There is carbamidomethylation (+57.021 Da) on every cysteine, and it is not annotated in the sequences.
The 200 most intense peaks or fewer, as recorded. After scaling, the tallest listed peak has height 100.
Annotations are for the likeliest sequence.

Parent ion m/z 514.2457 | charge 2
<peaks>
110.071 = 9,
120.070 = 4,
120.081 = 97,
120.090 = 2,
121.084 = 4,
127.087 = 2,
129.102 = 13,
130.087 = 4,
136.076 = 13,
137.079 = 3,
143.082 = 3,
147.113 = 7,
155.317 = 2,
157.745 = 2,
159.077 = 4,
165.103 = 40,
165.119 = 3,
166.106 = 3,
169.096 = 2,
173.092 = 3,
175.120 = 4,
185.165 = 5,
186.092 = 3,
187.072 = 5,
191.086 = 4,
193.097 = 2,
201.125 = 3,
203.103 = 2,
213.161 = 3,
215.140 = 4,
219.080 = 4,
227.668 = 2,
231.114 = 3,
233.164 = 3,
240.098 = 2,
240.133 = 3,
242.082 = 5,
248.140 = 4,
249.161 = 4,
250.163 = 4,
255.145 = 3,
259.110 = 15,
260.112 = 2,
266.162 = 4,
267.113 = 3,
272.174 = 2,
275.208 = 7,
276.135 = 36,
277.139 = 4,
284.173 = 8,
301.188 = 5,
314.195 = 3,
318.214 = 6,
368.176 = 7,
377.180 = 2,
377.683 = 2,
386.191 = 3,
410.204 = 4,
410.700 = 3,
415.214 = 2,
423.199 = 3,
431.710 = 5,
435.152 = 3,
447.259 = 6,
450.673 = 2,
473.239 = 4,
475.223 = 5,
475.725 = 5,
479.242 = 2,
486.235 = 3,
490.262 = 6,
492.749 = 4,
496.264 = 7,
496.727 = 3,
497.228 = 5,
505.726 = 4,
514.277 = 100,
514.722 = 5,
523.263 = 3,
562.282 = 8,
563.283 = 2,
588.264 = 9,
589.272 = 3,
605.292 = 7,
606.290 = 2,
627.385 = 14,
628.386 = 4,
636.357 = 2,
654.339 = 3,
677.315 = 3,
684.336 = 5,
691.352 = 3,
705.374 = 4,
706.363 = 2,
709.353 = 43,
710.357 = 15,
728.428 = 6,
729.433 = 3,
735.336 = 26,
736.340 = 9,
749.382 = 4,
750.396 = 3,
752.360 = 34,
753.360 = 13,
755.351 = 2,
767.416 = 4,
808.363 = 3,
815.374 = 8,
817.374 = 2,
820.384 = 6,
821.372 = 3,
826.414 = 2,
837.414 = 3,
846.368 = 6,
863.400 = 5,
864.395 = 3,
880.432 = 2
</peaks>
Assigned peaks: 120.081 (F immonium) | 121.084 (F immonium 13C) | 129.102 (y1-H2O) | 130.087 (y1-NH3) | 147.113 (y1) | 248.140 (a2) | 259.110 (b2-NH3) | 260.112 (b2-NH3 13C) | 276.135 (b2) | 277.139 (b2 13C) | 301.188 (y2-NH3) | 318.214 (y2) | 423.199 (b3) | 431.710 (y7-H2O²⁺) | 435.152 (internal FDGD) | 473.239 (y4-NH3) | 490.262 (y4) | 588.264 (y5-NH3) | 589.272 (y5-NH3 13C) | 605.292 (y5) | 606.290 (y5 13C) | 735.336 (y6-NH3) | 736.340 (y6-NH3 13C) | 752.360 (y6) | 753.360 (y6 13C) | 863.400 (y7-NH3)
Proposed peptides:
1) FQFDGDK(+43.01)K	90%
Modifications: carbamylation on K7; Molecular formula: C46H66N12O15; Theoretical neutral mass: 1026.4771 Da; Mass error: -0.2 ppm; Matched intensity: 38%; Backbone bonds with an ion: 5 of 7; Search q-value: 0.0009; Neutral mass: 1026.477 Da; Residues whose order the peaks leave open: F1-Q2, G5-D6

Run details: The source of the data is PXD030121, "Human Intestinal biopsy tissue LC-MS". Species of origin: Homo sapiens. The sample: material: colon biopsy tissue; clinical group: severe ulcerative colitis; treatment: none (no infliximab history). Proteins were cut into peptides with trypsin. Instrument: Orbitrap Exploris 480, HCD.